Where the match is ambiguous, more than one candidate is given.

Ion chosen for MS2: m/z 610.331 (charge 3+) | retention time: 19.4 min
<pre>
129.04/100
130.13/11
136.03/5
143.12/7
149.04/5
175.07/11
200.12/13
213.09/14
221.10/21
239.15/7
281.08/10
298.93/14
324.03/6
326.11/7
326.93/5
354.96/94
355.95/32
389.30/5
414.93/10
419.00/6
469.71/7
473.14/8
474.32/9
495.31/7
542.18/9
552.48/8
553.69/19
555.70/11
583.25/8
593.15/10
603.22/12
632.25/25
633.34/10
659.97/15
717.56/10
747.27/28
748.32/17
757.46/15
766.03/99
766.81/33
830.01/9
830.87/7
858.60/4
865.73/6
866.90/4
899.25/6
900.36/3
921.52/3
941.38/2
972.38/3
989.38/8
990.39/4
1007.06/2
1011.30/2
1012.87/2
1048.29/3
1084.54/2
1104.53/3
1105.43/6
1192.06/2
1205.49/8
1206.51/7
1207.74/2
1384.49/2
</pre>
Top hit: VAKPDITDNKDGTVTVR (0.99)
Modifications: none
Molecular formula: C77H133N23O28
Intensity explained: 41%
Bond coverage: 12 of 16
Identified fragments: {"y(1)": 175.07, "y(4)": 474.32, "y(6)": 632.25, "y(7)": 747.27, "y(9)": 989.38, "y(9)²⁺": 495.31, "y(10)": 1104.53, "y(11)": 1205.49, "y(11)²⁺": 603.22, "y(12)²⁺": 659.97, "y(13)²⁺": 717.56, "y(14)²⁺": 766.03, "y(15)²⁺": 830.01, "y(15)³⁺": 553.69, "y(16)²⁺": 865.73, "b(3)": 298.93, "b(10)²⁺": 542.18, "y(9)-NH3": 972.38, "b(3)-H2O": 281.08, "a(2)": 143.12, "y(6) M+1": 633.34, "y(7) M+1": 748.32, "y(9) M+1": 990.39}

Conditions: Sample species: Xenopus laevis. Conditions of this sample: material: egg extract; extract: biotinylated H3.3 N-terminal tail peptide pull-down, streptavidin beads. Proteins were subjected to digestion with trypsin. Fragmentation by HCD; spectra measured on Orbitrap Fusion. Low-resolution MS/MS; allow 0.5 m/z on fragment masses.